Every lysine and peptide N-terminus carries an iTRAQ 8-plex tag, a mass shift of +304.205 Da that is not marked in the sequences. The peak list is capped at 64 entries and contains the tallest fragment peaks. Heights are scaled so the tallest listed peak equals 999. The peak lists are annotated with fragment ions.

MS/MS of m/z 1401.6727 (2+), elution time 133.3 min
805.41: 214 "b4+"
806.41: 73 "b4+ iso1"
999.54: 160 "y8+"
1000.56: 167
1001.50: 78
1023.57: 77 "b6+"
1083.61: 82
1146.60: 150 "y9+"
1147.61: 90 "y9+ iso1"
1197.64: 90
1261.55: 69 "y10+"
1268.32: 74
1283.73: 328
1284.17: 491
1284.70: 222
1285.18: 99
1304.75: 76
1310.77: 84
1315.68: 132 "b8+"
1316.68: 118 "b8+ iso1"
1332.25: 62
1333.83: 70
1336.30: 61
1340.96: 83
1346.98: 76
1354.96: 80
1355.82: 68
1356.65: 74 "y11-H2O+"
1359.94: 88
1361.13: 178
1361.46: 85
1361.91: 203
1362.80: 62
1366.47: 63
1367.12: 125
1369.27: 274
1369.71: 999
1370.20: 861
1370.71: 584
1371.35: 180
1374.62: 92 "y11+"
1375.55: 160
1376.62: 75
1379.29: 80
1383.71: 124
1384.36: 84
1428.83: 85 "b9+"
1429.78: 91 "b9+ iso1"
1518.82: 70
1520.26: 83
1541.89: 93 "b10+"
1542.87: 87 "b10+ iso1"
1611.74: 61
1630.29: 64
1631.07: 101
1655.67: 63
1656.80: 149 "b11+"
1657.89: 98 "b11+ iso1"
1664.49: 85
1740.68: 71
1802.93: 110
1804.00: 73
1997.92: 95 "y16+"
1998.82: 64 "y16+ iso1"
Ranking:
  EQQN[+0.9840]AFYEILN[+0.9840]M[+15.9949]PNLNEEQR, outside chance, 35%
  EQ[+0.9840]QNAFYEILN[+0.9840]M[+15.9949]PNLNEEQR, outside chance, 10%
  EQQ[+0.9840]NAFYEILN[+0.9840]M[+15.9949]PNLNEEQR, outside chance, 10%
  EQQN[+0.9840]AFYEILNM[+15.9949]PNLN[+0.9840]EEQR, outside chance, 5%
Observed mass: 2801.331 Da

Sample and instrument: Species: Mus musculus. Experimental condition: strain: Ht22; material: cells; extract: PI3K p85 immunoprecipitate; mixed channels: astrocyte conditioned media x3, cell-free media x3, blocking-peptide negative control. Peptides were produced with trypsin as the protease. Acquisition: CID on Orbitrap Fusion. Expect fragment mass errors of up to 0.5 m/z.